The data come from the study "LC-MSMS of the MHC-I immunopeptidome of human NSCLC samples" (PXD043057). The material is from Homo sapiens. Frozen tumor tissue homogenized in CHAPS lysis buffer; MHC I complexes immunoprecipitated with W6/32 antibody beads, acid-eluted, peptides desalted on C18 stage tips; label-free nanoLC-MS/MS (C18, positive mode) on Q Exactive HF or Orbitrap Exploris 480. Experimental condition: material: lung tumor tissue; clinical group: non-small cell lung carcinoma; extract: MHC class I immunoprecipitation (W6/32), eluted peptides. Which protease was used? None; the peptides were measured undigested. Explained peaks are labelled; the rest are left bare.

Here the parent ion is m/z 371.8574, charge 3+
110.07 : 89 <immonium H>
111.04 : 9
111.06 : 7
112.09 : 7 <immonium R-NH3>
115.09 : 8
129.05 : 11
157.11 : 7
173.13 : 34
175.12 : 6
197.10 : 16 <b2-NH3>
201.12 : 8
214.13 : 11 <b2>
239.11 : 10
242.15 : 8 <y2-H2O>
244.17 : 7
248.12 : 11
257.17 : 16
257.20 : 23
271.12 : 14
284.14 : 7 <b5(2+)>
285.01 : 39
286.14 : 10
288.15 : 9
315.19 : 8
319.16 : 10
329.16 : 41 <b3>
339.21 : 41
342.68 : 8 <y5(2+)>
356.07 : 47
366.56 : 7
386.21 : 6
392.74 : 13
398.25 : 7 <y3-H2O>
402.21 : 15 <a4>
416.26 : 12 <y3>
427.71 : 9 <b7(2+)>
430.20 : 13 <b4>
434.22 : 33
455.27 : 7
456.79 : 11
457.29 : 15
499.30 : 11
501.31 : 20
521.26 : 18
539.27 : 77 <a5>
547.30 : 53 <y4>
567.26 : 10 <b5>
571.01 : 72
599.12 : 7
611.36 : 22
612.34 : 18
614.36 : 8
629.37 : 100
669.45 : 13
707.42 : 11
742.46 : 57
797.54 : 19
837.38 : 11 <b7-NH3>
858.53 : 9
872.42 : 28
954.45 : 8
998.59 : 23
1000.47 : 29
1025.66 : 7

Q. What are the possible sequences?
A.
* GRDTHMRQI, 99%

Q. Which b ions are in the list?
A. b2, b3, b4, b5 and b7.

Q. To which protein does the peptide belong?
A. Anaphase-promoting complex subunit 10 (ANAPC10, Q9UM13), residues 148 to 156.